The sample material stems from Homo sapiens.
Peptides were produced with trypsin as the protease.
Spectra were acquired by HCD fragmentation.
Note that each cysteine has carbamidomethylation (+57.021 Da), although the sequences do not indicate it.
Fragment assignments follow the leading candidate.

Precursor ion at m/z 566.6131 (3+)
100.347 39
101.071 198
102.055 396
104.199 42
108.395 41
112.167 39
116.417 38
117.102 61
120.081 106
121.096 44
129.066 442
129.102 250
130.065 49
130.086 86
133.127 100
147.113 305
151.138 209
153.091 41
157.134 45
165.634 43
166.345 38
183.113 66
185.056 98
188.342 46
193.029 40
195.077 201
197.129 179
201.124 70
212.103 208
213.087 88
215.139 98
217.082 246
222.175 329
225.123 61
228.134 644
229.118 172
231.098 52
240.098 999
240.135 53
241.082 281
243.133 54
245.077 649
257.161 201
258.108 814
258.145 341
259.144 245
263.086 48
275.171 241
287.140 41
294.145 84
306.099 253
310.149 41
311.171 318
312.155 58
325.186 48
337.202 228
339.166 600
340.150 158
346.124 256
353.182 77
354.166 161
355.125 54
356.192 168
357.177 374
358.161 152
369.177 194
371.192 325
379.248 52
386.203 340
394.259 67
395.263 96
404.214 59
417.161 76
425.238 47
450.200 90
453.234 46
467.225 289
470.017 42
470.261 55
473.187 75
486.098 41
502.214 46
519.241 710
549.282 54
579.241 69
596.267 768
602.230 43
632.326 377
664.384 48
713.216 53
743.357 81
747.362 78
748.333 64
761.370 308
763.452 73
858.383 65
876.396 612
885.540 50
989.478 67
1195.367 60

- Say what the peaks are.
  b2+ 240.098; b5+ 596.267; y4+ 519.241; y7+ 876.396; b3+ 339.166; imm(E) 102.055; y5+ 632.326; internal VQE 357.177; y2-NH3+ 258.145; y3-H2O+ 386.203; internal QEL 371.192; a3+ 311.171; y6+ 761.370; y1+ 147.113; b4+ 467.225; y1-H2O+ 129.102; y2+ 275.171; a2+ 212.103; y2-H2O+ 257.161; imm(Q) 101.071; internal QVQ 356.192; internal LDE-H2O 340.150; internal LDE 358.161; b4-NH3+ 450.200; y1-NH3+ 130.086; y6-H2O+ 743.357; internal QEL-H2O 353.182; internal DELD 473.187; b5-NH3+ 579.241; y8+ 989.478; y7-H2O+ 858.383; y3+ 404.214; internal VQEL 470.261; y4-NH3+ 502.214

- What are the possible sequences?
  (-17.03)-QQVQELLDELDEQK, 99%

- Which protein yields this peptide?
  Epidermal growth factor receptor substrate 15 (EPS15, P42566), residues 392 to 405.

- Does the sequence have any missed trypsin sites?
  Count: 0.